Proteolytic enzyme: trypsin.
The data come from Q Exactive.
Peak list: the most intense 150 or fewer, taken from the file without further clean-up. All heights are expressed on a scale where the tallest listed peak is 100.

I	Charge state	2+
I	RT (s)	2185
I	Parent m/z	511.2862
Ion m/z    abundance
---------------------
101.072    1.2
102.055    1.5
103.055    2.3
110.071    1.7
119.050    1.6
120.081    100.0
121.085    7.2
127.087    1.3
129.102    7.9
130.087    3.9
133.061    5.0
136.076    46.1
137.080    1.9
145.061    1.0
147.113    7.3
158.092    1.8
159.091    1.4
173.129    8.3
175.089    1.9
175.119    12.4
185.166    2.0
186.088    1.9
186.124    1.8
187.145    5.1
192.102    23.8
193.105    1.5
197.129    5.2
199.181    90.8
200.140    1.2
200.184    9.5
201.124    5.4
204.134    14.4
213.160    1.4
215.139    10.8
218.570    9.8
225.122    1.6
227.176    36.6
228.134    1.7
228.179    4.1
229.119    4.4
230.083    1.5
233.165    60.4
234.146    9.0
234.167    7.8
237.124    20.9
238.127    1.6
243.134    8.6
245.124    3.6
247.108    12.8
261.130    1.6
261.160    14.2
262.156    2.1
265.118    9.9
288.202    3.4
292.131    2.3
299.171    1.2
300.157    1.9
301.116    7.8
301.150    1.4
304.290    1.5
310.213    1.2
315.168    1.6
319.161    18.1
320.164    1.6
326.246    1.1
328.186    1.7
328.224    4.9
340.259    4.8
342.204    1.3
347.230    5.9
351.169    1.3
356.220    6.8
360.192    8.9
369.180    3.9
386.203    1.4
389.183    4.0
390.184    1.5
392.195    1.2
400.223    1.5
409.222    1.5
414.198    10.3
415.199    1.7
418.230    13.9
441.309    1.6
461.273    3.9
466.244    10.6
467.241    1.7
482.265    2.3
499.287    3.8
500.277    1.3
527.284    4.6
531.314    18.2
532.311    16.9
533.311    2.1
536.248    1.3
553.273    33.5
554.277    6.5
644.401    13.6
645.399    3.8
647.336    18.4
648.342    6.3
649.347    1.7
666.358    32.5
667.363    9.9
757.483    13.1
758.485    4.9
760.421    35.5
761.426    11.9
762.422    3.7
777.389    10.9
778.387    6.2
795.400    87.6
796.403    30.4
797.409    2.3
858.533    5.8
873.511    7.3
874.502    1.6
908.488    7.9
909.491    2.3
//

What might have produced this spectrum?
LIELSGFSR [confident]

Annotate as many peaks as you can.
immonium E: 102.055
immonium F: 120.081
immonium F M+1: 121.085
internal SG: 145.061
y1-NH3: 158.092
internal LS-CO: 173.129
y1: 175.119
a2: 199.181
a2 M+1: 200.184
internal LS: 201.124
internal IE-CO: 215.139
internal IE-H2O: 225.122
b2: 227.176
b2 M+1: 228.179
internal IE: 243.134
y2-NH3: 245.124
y2: 262.156
internal SGF: 292.131
a3: 328.224
b3: 356.220
y3-NH3: 392.195
y3: 409.222
y4: 466.244
y5-NH3: 536.248
y5: 553.273
y5 M+1: 554.277
y6: 666.358
y6 M+1: 667.363
b7: 760.421
b7 M+1: 761.426
y7-H2O: 777.389
y7-H2O M+1: 778.387
y7: 795.400
y7 M+1: 796.403
y7 M+2: 797.409
y8: 908.488
y8 M+1: 909.491

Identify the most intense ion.
m/z 120.081 is identified as immonium F, representing the immonium ion of phenylalanine.

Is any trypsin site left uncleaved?
No missed sites.

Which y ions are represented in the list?
y1, y2, y3, y4, y5, y6, y7 and y8.

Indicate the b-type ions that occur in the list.
b2, b3 and b7.